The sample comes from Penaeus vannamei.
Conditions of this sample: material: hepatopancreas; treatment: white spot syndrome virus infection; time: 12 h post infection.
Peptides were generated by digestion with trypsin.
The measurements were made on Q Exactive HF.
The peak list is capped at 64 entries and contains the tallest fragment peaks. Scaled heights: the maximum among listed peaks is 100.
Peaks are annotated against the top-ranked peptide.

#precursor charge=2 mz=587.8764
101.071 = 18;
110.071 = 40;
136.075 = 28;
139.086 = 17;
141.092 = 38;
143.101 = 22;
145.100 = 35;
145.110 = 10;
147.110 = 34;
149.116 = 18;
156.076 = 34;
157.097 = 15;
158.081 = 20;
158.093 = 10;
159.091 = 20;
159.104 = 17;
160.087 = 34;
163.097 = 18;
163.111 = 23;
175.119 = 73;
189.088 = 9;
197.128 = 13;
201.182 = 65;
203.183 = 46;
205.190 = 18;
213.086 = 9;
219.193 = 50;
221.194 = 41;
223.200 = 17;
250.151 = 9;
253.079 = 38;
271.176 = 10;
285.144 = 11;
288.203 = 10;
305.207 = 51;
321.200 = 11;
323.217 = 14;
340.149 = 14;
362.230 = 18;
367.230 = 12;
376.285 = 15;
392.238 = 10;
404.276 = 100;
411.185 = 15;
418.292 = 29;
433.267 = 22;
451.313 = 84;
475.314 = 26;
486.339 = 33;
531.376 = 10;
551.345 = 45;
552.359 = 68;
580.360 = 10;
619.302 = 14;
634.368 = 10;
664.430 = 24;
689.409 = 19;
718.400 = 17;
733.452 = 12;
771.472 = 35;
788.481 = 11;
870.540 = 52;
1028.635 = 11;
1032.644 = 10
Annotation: 158.093 (y1-NH3); 175.119 (y1); 271.176 (y2-NH3); 288.203 (y2); 376.285 (a1); 404.276 (b1); 475.314 (b2); 486.339 (y4); 689.409 (b4); 771.472 (y7); 788.481 (b5)
Best candidate: (itraq8)-VAVDVVLR
How sure: 99%
Modified residues: an iTRAQ 8-plex tag on the N-terminus
Backbone bonds with an ion: 6 of 7
Organism: Penaeus vannamei
Precursor neutral mass: 1173.738 Da
Stretches of unproven order: V3-D4